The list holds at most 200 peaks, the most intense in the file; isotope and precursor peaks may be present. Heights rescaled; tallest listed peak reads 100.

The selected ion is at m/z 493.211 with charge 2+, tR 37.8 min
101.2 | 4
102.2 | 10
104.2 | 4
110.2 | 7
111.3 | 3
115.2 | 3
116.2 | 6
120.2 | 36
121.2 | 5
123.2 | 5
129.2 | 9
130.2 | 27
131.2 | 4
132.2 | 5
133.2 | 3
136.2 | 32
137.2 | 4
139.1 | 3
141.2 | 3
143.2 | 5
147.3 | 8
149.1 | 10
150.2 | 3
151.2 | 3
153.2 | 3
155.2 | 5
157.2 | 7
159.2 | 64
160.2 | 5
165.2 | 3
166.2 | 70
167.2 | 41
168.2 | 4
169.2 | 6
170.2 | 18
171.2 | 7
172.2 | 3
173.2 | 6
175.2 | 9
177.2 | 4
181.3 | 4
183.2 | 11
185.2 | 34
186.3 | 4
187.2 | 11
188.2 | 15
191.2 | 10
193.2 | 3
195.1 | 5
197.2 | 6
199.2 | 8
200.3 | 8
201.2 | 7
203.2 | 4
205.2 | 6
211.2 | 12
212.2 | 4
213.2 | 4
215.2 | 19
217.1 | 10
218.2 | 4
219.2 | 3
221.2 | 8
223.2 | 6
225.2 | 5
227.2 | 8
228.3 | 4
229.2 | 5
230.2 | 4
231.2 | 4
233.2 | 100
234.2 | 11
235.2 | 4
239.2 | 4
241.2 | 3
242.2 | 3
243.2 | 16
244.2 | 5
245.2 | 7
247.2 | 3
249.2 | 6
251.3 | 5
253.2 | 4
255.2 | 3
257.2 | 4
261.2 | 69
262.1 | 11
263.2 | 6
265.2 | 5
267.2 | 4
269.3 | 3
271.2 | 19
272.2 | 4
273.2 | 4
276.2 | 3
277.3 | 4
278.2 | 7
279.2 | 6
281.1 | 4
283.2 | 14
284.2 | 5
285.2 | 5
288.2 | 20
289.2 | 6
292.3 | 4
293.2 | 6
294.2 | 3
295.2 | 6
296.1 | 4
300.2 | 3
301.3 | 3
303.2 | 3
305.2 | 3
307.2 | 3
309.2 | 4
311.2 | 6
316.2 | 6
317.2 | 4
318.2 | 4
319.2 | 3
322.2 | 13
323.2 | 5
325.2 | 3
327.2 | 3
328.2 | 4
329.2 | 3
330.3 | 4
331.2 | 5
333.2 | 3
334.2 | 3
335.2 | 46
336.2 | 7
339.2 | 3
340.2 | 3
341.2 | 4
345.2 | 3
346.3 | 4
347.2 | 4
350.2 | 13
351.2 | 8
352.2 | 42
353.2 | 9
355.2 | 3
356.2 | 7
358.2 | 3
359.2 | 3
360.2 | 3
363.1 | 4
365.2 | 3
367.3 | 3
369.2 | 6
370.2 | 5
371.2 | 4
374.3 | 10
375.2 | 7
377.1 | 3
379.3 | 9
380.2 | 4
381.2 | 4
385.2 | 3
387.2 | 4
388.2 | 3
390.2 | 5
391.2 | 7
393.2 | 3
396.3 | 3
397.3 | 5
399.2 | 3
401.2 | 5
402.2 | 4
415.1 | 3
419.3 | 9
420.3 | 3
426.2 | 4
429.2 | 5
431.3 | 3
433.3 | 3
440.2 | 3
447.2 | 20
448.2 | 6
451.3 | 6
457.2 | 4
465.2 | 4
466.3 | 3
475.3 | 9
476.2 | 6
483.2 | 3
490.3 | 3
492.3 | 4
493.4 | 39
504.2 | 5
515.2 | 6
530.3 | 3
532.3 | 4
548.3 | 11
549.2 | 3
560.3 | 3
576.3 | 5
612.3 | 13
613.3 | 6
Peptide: EMLPYWM(+15.99)
Reliability: confident
Molecular formula: C46H64N8O12S2
Calculated monoisotopic mass: 984.4085 Da
Share of listed intensity explained: 27%
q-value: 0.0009
From protein: Hexamerin 70c (Hex70c, A0A8U1C2Y4)
Location: 239-245
Protein's organism: Apis mellifera
Specificity: one end was not made by the enzyme
Order not fixed by the main ion series: E1-M2, P4-Y5
Peak annotations: 102.2 a1, 136.2 Imm-Y, 159.2 Imm-W, 166.2 y1, 233.2 a2, 243.2 b2-H2O, 261.2 b2, 352.2 y2, 353.2 y2 13C, 374.3 b3, 612.3 y4, 613.3 y4 13C

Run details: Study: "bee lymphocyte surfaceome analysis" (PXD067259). The sample was sourced from Apis mellifera. The study maps the cell surface proteome (surfaceome) of honey bee hemocytes to catalogue proteins that mediate immune cell interactions. Hemocytes were shaved with trypsin to release surface peptides, which were analysed by shotgun proteomics alongside transcriptomics. Experimental condition: material: hemocytes; extract: cell-surface tryptic shaving peptides. Proteins were digested with trypsin. Fragmentation: HCD; instrument: Orbitrap Exploris 240. Fragment masses are of low resolution, good to about 0.5 m/z.